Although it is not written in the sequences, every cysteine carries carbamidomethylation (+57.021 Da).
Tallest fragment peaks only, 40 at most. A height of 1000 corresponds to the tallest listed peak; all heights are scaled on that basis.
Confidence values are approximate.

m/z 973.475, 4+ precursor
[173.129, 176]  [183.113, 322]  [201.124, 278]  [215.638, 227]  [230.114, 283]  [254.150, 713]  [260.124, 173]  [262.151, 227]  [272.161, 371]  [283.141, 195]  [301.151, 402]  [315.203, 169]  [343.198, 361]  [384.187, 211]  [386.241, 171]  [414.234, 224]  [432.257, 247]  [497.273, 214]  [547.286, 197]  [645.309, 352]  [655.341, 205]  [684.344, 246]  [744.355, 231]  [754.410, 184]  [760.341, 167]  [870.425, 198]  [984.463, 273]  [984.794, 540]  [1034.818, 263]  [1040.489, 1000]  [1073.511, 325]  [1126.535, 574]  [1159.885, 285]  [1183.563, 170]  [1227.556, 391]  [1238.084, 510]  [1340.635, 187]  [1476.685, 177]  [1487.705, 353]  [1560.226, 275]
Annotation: 1040.49 y26^3, 254.15 b3-H2O, 984.79 y24^3 isotope, 1238.08 y20^2, 301.15 int SAAA, 1227.56 y10, 272.16 b3, 343.20 b4, 1487.71 y12, 645.31 int PAPNHQ, 1073.51 y27^3, 183.11 b2-H2O, 1159.89 y30^3, 230.11 int SAA, 201.12 b2, 1560.23 y26^2, 984.46 y24^3, 432.26 y4, 684.34 y6, 744.36 y12^2, 262.15 y2, 414.23 b5, 497.27 b6-H2O, 655.34 b8-H2O, 870.43 y7, 547.29 y5, 283.14 int APN, 1340.64 y11, 754.41 b9-H2O, 173.13 a2, 260.12 int ATS, 386.24 a5, 1183.56 y31^3, 315.20 a4
Call: LSAAATSAVPAPNHQPEVFCNQIFINNEWHDAVSR (90%)
Modifications: only the fixed ones; Chemical formula: C171H256N50O53S; Calculated monoisotopic mass: 3889.8595 Da; Bonds covered: 16 of 34; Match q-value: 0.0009; Source protein: Aldehyde dehydrogenase, mitochondrial (Aldh2, P47738); Species: Mus musculus; Measured neutral mass: 3889.871 Da; Order not fixed by the main ion series: L1-S2, T6-A8, P10-A11, P12-Q15, P16-I23, N26-E28, A32-V33, S34-R35

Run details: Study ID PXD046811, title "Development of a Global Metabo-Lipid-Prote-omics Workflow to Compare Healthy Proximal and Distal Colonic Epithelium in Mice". Species sampled: Mus musculus. Recorded for this sample: genotype: wild type; health: healthy. The peptides come from proteins digested with trypsin. The fragmentation method was HCD, and the measurements were made on Q Exactive HF-X.